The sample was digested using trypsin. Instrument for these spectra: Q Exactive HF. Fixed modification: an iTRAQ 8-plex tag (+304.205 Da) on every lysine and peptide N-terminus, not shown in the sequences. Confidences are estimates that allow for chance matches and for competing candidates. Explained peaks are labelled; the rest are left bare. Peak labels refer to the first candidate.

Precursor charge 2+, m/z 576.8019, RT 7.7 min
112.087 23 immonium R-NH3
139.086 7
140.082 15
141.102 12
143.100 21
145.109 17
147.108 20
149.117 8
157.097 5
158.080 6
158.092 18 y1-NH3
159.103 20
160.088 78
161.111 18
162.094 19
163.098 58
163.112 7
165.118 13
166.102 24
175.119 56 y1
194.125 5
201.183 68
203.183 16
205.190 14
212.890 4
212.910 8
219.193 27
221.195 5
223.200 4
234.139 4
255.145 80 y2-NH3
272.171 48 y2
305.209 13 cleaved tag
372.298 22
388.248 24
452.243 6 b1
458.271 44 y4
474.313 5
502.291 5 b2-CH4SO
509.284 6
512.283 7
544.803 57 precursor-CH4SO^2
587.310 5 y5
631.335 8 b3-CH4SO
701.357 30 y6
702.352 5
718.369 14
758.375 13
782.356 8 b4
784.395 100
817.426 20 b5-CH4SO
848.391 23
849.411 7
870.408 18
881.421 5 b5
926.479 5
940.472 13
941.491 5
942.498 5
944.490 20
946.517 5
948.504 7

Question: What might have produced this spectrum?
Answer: {"M[Oxidation]NESVPR": "confident, 99%"}